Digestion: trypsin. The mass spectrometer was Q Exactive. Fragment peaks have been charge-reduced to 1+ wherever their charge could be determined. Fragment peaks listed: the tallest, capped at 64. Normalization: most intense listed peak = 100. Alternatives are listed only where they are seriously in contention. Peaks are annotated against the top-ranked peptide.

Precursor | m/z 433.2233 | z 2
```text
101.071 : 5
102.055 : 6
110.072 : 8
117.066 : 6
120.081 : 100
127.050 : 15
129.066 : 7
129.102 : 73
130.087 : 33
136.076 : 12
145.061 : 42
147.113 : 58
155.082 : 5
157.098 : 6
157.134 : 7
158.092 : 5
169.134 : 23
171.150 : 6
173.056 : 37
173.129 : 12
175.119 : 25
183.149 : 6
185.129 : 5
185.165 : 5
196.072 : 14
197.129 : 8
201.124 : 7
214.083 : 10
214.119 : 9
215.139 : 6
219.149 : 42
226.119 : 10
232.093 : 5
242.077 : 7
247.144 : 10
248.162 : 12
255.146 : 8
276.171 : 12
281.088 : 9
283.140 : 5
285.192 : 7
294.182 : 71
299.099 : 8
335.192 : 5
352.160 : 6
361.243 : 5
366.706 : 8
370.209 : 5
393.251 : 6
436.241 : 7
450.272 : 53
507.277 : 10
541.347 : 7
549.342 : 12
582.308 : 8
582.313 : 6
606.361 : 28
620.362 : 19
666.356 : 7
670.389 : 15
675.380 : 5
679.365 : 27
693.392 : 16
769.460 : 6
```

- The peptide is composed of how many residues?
  Length: 9 residues.

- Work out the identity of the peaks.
  - 147.113: y1
- 294.182: y2
- 393.251: y3
- 450.272: y4
- 549.342: y5
- 606.361: y6
- 693.392: y7
- 173.056: b2
- 129.102: y1-H2O
- 130.087: y1-NH3
- 276.171: y2-H2O
- 675.380: y7-H2O
- 366.706: y8-H2O^2+
- 242.077: b3-H2O
- 299.099: b4-H2O
- 145.061: a2
- 232.093: a3
- 157.098: int. GV
- 214.119: int. GVG
- 219.149: int. VF-CO
- 247.144: int. VF
- 120.081: immonium F

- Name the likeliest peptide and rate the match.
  {"DGSGVGVFK": "99%"}